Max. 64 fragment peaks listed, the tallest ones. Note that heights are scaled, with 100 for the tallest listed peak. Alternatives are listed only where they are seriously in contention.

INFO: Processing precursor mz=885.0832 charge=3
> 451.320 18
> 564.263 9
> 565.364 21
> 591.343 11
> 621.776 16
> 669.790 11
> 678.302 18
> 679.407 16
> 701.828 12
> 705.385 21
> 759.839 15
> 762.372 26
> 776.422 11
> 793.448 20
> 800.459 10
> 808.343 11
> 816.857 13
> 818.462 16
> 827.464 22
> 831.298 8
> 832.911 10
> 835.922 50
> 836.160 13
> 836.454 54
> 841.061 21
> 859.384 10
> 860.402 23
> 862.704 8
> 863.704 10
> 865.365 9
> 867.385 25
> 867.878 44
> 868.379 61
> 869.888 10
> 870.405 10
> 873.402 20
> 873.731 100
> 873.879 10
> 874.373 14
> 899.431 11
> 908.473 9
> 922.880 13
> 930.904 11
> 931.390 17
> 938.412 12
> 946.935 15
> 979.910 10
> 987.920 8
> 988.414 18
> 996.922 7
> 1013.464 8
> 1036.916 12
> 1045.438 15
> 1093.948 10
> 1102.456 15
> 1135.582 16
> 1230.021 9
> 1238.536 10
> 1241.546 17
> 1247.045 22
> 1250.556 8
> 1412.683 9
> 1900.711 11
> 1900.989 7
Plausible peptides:
#1 [+304.2071]-NNNDHNNNNYNNNNNNK[+304.2071]: confident, 99%
Modified residues: a TMTpro tag on the N-terminus and a TMTpro tag on K17 | Chemical formula: C93[13C]14H163N35[15N]4O40 | Calculated monoisotopic mass: 2652.2271 Da | Matched intensity: 29% | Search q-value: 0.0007 | Species: Plasmodium falciparum | Neutral mass: 2652.228 Da | Order not fixed by the main ion series: N1-D4
Peaks accounted for: 451.320 is y1; 565.364 is y2; 679.407 is y3; 793.448 is y4; 1135.582 is y7; 1412.683 is y9; 762.372 is b4; 899.431 is b5; 1013.464 is b6; 564.263 is b7^2; 1241.546 is b8; 678.302 is b9^2; 759.839 is b10^2; 816.857 is b11^2; 873.879 is b12^2; 930.904 is b13^2; 987.920 is b14^2; 776.422 is y4-NH3; 669.790 is b9-NH3^2; 808.343 is b11-NH3^2; 865.365 is b12-NH3^2; 874.373 is b12^2 M+1; 988.414 is b14^2 M+1

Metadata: Sample source (organism): Plasmodium falciparum 3D7. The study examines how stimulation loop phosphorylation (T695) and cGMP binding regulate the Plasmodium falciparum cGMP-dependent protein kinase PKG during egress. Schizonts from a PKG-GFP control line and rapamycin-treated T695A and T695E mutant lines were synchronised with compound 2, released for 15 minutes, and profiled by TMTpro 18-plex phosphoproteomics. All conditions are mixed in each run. The sample: strain: 3D7; material: schizonts; treatment: compound 2 for 2 h then washout for 15 min; extract: phosphopeptides (SMOAC TiO2 and Fe-NTA), high pH reversed-phase fraction; tmt mix: PKG-GFP control, pkg T695A and pkg T695E lines (rapamycin treated), 3 biological x 2 technical replicates; fraction: 4. Digestion: trypsin. Spectra from Orbitrap Eclipse, fragmentation method CID.